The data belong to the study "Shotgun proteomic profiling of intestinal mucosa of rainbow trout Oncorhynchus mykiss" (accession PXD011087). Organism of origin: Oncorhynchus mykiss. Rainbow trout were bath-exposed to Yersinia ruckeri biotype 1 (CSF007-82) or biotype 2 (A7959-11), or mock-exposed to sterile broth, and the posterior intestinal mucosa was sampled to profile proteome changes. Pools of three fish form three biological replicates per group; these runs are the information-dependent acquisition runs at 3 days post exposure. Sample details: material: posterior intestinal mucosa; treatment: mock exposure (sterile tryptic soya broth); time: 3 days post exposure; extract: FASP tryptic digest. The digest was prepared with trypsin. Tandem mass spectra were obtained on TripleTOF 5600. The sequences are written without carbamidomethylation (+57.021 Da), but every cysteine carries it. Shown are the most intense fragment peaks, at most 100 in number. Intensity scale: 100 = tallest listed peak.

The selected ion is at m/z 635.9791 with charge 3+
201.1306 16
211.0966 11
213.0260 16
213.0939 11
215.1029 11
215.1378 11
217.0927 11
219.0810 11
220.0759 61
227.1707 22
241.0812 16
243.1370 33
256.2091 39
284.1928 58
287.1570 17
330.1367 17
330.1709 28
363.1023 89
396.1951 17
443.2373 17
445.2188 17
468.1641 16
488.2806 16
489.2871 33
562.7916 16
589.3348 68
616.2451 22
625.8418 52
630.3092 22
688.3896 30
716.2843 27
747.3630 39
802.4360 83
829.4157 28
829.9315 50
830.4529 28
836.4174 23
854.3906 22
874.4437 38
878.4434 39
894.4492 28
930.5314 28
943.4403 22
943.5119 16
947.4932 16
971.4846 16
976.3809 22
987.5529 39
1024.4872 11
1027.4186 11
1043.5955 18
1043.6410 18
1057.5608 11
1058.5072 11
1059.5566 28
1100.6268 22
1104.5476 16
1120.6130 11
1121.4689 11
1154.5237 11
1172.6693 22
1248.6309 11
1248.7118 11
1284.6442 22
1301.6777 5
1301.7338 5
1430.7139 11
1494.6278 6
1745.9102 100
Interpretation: CSDLEEELKNVTNNLK - 99%
Mods: only the fixed ones
Formula: C78H132N22O31S
Calculated mass: 1904.9150 Da
Share of listed intensity explained: 35%
Bond coverage: 10 of 15
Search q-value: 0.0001
Observed mass: 1904.915 Da
Order taken from the database: L4-E6, N13-K16
Explained peaks:
m/z 220.0759: a2+
m/z 363.1023: b3+
m/z 488.2806: y4+
m/z 589.3348: y5+
m/z 630.3092: parent-NH3+++
m/z 688.3896: y6+
m/z 802.4360: y7+
m/z 829.9315: y14++
m/z 930.5314: y8+
m/z 976.3809: b8+
m/z 1043.6410: y9+
m/z 1172.6693: y10+
m/z 1745.9102: y15+